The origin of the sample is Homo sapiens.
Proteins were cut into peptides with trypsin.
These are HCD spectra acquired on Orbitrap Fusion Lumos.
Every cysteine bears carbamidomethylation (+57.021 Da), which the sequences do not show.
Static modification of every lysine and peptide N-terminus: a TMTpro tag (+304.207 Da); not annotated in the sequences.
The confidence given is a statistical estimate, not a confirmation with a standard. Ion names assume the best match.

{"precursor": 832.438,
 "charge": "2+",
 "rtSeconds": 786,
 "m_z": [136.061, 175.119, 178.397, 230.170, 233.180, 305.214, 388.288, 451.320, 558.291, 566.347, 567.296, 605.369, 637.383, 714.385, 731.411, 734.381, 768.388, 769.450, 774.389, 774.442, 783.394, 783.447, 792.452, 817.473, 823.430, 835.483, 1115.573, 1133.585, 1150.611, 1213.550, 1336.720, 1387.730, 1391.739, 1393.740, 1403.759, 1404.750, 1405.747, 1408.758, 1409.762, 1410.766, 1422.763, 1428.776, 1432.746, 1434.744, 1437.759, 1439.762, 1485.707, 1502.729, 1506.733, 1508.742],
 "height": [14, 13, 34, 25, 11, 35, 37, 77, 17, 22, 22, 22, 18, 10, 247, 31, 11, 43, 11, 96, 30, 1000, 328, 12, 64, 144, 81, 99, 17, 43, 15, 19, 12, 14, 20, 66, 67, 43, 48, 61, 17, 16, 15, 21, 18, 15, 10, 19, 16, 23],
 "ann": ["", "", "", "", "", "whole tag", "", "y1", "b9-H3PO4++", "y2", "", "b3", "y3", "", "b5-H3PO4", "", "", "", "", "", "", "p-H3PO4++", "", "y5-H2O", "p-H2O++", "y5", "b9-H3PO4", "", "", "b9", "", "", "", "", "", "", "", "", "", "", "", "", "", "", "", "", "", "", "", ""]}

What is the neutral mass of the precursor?
(m/z − 1.00728) × 2 = 1662.861 Da.

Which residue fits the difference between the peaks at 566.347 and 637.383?
The residue matching the gap of 71.036 is alanine (A), residue mass 71.037.

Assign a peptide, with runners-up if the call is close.
SGRGS(ph)PTADK - 0.98

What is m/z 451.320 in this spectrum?
That peak, m/z 451.320, is y1: the last residue (K), charge 1+.

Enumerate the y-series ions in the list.
y1, y2, y3 and y5.